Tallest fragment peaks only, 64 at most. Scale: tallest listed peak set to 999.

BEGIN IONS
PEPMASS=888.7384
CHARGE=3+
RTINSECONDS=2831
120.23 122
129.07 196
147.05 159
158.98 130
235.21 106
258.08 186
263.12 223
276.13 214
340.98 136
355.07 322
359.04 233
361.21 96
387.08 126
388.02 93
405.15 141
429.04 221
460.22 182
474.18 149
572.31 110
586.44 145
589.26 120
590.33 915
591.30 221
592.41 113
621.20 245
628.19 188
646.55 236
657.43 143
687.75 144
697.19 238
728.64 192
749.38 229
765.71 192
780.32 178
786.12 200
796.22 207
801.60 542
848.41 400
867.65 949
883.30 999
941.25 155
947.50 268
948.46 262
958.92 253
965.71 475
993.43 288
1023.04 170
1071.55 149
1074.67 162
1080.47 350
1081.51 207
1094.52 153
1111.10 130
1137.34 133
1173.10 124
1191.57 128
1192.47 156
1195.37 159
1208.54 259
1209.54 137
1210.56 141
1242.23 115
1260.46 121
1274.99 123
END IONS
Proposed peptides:
1. FDGWDKVVFNTM[+15.9949]QSGQW[+31.9898]GKEEK: 85%
Mods: oxidation on M12 and dioxidation on W17
Calculated monoisotopic mass: 2663.1962 Da
Mass error: -1.1 ppm
Share of listed intensity explained: 45%
Taxon: Mus musculus
Order not shown by the fragments: F1-D2, W4-D5, N10-Q13, G15-W17, G18-K19
Fragment matches:
* 129.07 = y1-H2O
* 147.05 = y1
* 158.98 = imm. W
* 258.08 = y2-H2O
* 263.12 = b2
* 276.13 = y2
* 405.15 = y3
* 474.18 = b8++
* 572.31 = y5-H2O
* 590.33 = y5
* 591.30 = y5 isotope
* 621.20 = b5
* 728.64 = y12++ or b12++
* 749.38 = b6
* 786.12 = y13++
* 801.60 = y20+++
* 848.41 = b7
* 947.50 = b8
* 958.92 = y16++
* 993.43 = y8
* 1080.47 = y9
* 1081.51 = y9 isotope
* 1094.52 = b9
* 1173.10 = y19++
* 1191.57 = b10-NH3 or y10-NH3
* 1208.54 = y10 or b10

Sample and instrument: Sample source (organism): Mus musculus. Experimental condition: strain: C57BL/6; material: jejunum enterocytes. Peptides were produced with trypsin as the protease. Fragmentation: HCD. Fragment tolerance: 0.5 m/z.